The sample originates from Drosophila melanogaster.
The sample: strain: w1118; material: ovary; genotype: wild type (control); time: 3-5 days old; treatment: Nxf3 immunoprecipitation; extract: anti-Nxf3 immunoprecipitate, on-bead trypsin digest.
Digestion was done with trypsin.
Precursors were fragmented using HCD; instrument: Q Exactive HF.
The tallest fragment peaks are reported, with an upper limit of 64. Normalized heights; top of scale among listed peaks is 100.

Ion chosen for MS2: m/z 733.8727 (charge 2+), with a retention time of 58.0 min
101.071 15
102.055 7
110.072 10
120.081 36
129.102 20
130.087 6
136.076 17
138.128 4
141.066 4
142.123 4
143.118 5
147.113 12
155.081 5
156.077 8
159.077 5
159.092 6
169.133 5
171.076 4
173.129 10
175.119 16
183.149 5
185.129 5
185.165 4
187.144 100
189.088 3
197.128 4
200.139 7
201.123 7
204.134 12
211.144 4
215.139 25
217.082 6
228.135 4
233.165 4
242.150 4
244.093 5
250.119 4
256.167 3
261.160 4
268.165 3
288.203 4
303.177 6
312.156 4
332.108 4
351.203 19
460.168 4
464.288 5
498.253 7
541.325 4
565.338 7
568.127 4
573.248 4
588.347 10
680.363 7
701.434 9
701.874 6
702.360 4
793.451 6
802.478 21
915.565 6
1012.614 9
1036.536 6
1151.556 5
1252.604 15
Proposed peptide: TITDDQLDTIFGK (99%)
Mods: none; Molecular formula: C64H103N15O24; Error: +0.6 ppm; Matched intensity: 57%; Bond coverage: 10 of 12
Annotation:
187.144 → a(2)
120.081 → imm F
215.139 → b(2)
129.102 → y(1)-H2O
351.203 → y(3)
1252.604 → y(11)
101.071 → imm Q
204.134 → y(2)
147.113 → y(1)
680.363 → y(6)
565.338 → y(5)
217.082 → int TD
793.451 → y(7)
1036.536 → y(9)
130.087 → y(1)-NH3
244.093 → int DQ
1151.556 → y(10)
464.288 → y(4)
233.165 → int IF-CO
197.128 → b(2)-H2O
332.108 → int TDD
242.150 → int QL
460.168 → int TDDQ
261.160 → int IF
189.088 → int TD-CO